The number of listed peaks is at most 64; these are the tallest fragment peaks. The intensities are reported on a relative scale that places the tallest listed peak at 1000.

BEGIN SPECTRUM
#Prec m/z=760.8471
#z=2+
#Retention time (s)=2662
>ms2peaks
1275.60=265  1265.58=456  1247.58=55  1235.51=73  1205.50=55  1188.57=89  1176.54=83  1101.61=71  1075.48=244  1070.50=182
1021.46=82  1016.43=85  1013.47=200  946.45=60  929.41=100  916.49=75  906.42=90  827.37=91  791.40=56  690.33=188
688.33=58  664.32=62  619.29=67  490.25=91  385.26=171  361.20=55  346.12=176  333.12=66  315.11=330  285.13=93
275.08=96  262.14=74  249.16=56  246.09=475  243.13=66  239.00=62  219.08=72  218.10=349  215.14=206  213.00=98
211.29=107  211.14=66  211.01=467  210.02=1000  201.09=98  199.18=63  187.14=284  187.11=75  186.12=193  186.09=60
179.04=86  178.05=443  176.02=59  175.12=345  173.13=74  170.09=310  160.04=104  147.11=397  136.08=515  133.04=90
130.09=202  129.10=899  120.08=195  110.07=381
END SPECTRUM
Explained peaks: 147.11: y1; 262.14: y2; 361.20: y3; 490.25: y4; 619.29: y5; 690.33: y6; 946.45: y8; 1075.48: y9; 1188.57: y10; 1275.60: y11; 246.09: b2; 333.12: b3; 129.10: y1-H2O; 130.09: y1-NH3; 929.41: y8-NH3; 315.11: b3-H2O; 218.10: a2
Assignment: NMSIEQQAEEVDK (confidence 99%)
Mods: none | Elemental formula: C61H101N17O26S | Theoretical neutral mass: 1519.6824 Da | Precursor error: -1.8 ppm | Bond coverage: 10 of 12

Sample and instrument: enzyme=trypsin. Instrument used: Q Exactive HF.